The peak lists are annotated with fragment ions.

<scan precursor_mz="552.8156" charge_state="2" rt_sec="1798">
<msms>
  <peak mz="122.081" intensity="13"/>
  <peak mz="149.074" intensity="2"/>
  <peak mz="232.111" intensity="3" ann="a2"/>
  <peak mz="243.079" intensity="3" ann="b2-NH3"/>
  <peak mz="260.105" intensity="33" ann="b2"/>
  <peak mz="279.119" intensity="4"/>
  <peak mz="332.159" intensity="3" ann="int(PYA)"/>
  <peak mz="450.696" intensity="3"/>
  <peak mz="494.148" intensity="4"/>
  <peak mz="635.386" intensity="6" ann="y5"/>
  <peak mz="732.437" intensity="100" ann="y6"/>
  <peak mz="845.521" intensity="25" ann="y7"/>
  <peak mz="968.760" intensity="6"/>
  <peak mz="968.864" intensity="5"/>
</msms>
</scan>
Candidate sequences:
1. MQIPYAIIR | 0.90
PTMs: none | Error: +0.5 ppm | Intensity explained: 82% | Bonds covered: 3 of 8 | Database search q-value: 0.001 | Source protein: 60S ribosomal protein L7a (SS50377_15689, V6LKX0) | Position in protein: 153-161

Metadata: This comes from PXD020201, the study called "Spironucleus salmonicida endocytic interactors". The sample derives from Spironucleus salmonicida. Sample conditions: extract: native anti-HA co-immunoprecipitation eluate. The sample was digested using trypsin. Instrument used: Orbitrap Fusion Lumos.